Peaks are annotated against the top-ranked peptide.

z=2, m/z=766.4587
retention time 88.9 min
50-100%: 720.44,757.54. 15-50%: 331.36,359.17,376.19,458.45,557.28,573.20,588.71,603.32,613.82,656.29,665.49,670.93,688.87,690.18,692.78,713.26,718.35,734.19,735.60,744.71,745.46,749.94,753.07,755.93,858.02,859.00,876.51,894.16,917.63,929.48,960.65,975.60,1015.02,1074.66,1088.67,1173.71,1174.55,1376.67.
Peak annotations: 757.54 [precursor-H2O^2+], 603.32 [y3], 557.28 [b3], 876.51 [y6], 656.29 [b4], 975.60 [y7], 929.48 [b7], 458.45 [b2], 1074.66 [y8], 718.35 [y4], 1173.71 [y9], 376.19 [y1], 359.17 [b1], 1174.55 [y9 isotope], 331.36 [a1], 713.26 [b5]
Match: (tmt)-EVVVGTDLNK(tmt), very strong, 99%
Modifications: a TMT 6/10/11-plex tag on the N-terminus and a TMT 6/10/11-plex tag on K10
Intensity explained: 46%
Backbone bonds with an ion: 8 of 9
Protein: Cyclin-dependent kinase G-2 (PAPYR_669, A0ABQ8UW29)
Organism: Paratrimastix pyriformis
Precursor neutral mass: 1530.903 Da
Order not shown by the fragments: L8-N9

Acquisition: The biological source of the sample is Paratrimastix pyriformis. Recorded for this sample: material: cells; tmt channels: differential centrifugation subcellular fractions (LOPIT). Enzyme used for proteolysis: trypsin. Fragmentation: CID; instrument: Orbitrap Fusion. Low-resolution MS/MS; allow 0.5 m/z on fragment masses.